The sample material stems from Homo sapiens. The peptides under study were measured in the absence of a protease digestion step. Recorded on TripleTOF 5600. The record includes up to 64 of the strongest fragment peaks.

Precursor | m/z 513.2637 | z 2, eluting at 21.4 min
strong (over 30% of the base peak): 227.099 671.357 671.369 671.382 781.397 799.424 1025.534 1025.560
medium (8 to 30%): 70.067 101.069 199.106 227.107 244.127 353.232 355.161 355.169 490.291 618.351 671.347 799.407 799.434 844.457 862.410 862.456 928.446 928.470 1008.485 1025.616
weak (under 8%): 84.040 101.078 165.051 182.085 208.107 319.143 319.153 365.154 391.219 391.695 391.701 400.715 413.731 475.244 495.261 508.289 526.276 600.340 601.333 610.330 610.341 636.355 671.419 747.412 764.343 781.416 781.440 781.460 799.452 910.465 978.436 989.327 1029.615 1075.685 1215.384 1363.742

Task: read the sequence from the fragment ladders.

Precursor m/z 513.2637, charge 2+, neutral mass 1024.513 Da.

With water plus a proton (19.018) as the starting point, the y ladder from the C-terminus reads:
y2 319.143: +300.125 = a gap that could be H + Y, or N + W
y3 475.244: +156.101 = R
y5 671.357: +196.113 = a gap that could be P + V
y6 799.424: +128.067 = Q
y7 928.470: +129.046 = E
From the final y ion to the full peptide (MH+): 97.05 = P

b ladder (N-terminus first), start = proton (1.007):
b2 227.099: +226.092 = a gap that could be E + P
b3 355.161: +128.062 = Q
b 844.457: +489.296 = a gap (residues unknown)
The gap from the last b ion to the whole peptide (MH+, less water) is 163.05, which corresponds to Y

Across the two ladders, b 844.457 to the complement of y 319.143: 137.07 = H

These steps get as far as PEQ[196.113 Da]RHY, leaving the gaps open.

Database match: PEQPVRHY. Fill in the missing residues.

- PV: calculated 196.121, observed 196.113
The whole peptide comes to 1024.509 Da, against 1024.513 measured.

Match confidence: almost certain
Explained peaks: y2 at 319.143, y3 at 475.244, y5 at 671.357, y6 at 799.424, y7 at 928.470, b2 at 227.099, b3 at 355.161, b7 at 844.457, y6-NH3++ at 391.701, y7-H2O at 910.465, a2 at 199.106, internal-PVR at 353.232, internal-PVRH at 490.291, imm P at 70.067